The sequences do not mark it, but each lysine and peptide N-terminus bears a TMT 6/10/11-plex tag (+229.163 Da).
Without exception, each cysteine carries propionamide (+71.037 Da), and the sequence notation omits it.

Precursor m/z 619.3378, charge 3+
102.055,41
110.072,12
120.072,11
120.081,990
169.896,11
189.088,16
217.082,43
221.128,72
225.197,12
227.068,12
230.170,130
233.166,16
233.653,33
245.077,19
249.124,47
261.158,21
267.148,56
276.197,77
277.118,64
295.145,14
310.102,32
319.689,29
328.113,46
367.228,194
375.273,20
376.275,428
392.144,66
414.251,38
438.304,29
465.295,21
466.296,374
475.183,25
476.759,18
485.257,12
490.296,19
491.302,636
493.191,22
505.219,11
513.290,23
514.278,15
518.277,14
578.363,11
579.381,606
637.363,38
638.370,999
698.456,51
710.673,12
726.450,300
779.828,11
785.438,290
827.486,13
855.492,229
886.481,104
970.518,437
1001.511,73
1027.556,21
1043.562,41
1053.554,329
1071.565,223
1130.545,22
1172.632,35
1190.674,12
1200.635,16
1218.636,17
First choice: HVLFEDTFFDK (prob. 0.99)
PTMs: only the fixed ones; Chemical formula: C83[13C]8H132N16[15N]2O23; Theoretical neutral mass: 1854.9922 Da; Organism: Mus musculus; Neutral mass: 1854.992 Da; Residues whose order the peaks leave open: none
Ion assignments:
mz,ion
376.275,y1
491.302,y2
638.370,y3
319.689,y3^2
785.438,y4
886.481,y5
1001.511,y6
1130.545,y7
367.228,b1
466.296,b2
233.653,b2^2
579.381,b3
726.450,b4
855.492,b5
970.518,b6
1071.565,b7
1218.636,b8
476.759,b6-H2O^2
1053.554,b7-H2O
438.304,a2
698.456,a4
189.088,DT-CO internal
217.082,DT internal
221.128,TF-CO internal
227.068,ED-H2O internal
233.166,LF-CO internal
245.077,ED internal
249.124,TF internal
261.158,LF internal
267.148,FF-CO internal
277.118,FE internal
295.145,FF internal
392.144,FED internal
493.191,FEDT internal
102.055,imm. E
110.072,imm. H
120.081,imm. F
230.170,cleaved tag

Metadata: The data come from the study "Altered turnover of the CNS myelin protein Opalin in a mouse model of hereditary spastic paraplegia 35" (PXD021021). The specimen is from Mus musculus. Experimental condition: material: brain myelin; mixed conditions: wild type and FA2H knockout at 6, 13 and 17 months. Proteins were digested with trypsin. Instrument used: LTQ Orbitrap Velos. Fragment m/z values are singly charged equivalents where a charge could be assigned, and as recorded otherwise.